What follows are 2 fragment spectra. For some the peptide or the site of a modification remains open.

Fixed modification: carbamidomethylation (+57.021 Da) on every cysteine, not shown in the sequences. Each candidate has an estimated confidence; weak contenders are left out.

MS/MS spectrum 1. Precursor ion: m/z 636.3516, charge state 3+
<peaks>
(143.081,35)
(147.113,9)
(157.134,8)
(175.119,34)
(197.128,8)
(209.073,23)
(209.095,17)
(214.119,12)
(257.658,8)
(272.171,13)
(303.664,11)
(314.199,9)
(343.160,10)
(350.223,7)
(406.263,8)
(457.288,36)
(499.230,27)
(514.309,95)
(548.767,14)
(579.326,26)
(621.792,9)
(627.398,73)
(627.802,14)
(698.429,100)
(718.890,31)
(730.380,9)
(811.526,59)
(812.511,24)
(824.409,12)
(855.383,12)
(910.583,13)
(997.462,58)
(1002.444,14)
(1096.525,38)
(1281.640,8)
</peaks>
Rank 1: AAAEKPDQGEVLAIGPGKR
Reliability: confident, 99%
Alternative assignments: none
Interpreted peaks: y(7) = 698.429, y(5) = 514.309, y(6) = 627.398, b(10) = 997.462, b(11) = 1096.525, y(4) = 457.288, b(2) = 143.081, y(1) = 175.119, y(14)(2+) = 718.890, b(10)(2+) = 499.230, b(11)(2+) = 548.767, y(9) = 910.583, b(3) = 214.119, b(4) = 343.160, y(6)(2+) = 314.199, y(8)(2+) = 406.263, y(5)(2+) = 257.658

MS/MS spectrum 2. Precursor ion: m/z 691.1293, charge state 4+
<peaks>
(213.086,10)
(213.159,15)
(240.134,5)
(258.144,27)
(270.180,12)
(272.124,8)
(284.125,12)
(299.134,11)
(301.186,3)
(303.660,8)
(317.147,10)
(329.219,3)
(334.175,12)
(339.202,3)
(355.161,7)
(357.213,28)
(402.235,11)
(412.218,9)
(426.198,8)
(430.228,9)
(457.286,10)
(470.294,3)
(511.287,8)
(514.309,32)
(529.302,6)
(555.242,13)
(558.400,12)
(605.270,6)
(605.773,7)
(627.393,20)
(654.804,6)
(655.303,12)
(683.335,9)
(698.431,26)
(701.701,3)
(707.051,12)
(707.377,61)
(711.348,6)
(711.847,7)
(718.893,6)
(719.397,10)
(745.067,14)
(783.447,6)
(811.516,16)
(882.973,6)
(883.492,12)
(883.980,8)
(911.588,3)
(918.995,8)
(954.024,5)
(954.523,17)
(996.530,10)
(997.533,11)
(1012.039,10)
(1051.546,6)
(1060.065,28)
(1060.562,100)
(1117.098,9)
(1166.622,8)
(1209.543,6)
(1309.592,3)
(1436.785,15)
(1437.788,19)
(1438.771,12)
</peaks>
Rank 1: TASGIVIPDAAAEKPDQ[Deamidated]GEVLAIGPGKR
Reliability: likely, 80%
Alternative assignments: none
Interpreted peaks: y(21)(2+) = 1060.562, y(21)(3+) = 707.377, y(5) = 514.309, int SGIV = 357.213, int EK = 258.144, y(7) = 698.431, y(6) = 627.393, y(14) = 1437.788, y(19)(2+) = 954.523, y(8) = 811.516, int IV = 213.159, y(22)(3+) = 745.067, int PDAAAE = 555.242, y(17)(2+) = 883.492, int GIV = 270.180, int PDA = 284.125, b(11)+i = 997.533, b(4)-18 = 299.134, a(5) = 402.235, y(14)(2+) = 719.397, y(4) = 457.286, b(4) = 317.147, int PD = 213.086, y(20)(2+) = 1012.039, b(11) = 996.530, b(5) = 430.228, b(5)-18 = 412.218, y(22)(2+) = 1117.098, int AAE = 272.124, y(18)(2+) = 918.995, y(23)(2+) = 1166.622, b(6)-18 = 511.287, int PDAAA = 426.198, int PDAA = 355.161, y(21)-18(2+) = 1051.546, y(15)(2+) = 783.447, b(6) = 529.302, int EK-18 = 240.134, int AIGP = 339.202

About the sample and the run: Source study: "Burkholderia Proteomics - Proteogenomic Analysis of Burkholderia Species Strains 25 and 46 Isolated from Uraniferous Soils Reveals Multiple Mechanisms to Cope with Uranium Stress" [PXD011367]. Source species: Burkholderia sp. H5.7(2011). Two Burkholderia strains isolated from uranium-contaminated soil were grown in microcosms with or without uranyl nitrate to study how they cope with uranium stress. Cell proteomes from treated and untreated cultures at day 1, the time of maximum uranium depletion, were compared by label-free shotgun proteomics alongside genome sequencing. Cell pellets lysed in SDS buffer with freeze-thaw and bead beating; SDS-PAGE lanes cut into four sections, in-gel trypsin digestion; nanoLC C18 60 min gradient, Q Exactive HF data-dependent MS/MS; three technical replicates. For digestion, trypsin was used.